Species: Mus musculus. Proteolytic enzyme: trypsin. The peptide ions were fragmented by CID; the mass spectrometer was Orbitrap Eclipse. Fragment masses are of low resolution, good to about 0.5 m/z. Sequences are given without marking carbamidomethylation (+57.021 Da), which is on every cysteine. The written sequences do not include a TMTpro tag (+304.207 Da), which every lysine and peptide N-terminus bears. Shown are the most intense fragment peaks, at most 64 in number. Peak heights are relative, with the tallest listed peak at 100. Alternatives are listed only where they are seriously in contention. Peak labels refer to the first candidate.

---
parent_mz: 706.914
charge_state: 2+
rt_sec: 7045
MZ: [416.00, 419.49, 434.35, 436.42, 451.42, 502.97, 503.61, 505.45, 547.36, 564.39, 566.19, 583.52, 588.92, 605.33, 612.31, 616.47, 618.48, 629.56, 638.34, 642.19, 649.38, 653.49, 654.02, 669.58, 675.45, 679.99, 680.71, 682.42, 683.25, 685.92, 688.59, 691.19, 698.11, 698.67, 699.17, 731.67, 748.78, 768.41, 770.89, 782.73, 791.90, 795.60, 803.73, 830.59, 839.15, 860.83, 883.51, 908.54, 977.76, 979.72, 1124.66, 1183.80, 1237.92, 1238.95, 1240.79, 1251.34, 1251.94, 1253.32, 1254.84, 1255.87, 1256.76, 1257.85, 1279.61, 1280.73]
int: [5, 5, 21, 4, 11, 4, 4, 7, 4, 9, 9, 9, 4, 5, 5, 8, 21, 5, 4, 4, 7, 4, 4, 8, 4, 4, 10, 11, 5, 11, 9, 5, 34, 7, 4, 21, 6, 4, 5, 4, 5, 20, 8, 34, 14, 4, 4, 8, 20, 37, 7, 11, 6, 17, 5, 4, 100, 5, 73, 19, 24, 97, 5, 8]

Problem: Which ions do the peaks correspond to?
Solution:
y3: 436.42
y4: 583.52
y5: 682.42
y6: 795.60
y7: 908.54
y8: 979.72
b1: 434.35
b2: 505.45
b3: 618.48
b4: 731.67
b5: 830.59
b6: 977.76
b7: 1124.66
b8: 1238.95
precursor-H2O++: 698.11
y5 isotope: 683.25

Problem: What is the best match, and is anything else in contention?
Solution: {"EALLVFFNR": "firm, 99%"}

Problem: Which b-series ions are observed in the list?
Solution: b1, b2, b3, b4, b5, b6, b7 and b8.

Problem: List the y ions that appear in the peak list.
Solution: y3, y4, y5, y6, y7 and y8.

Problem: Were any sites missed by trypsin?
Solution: None present.

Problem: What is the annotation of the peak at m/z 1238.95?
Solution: m/z 1238.95 is due to b8, that is, the first 8 residues (EALLVFFN), charge 1+.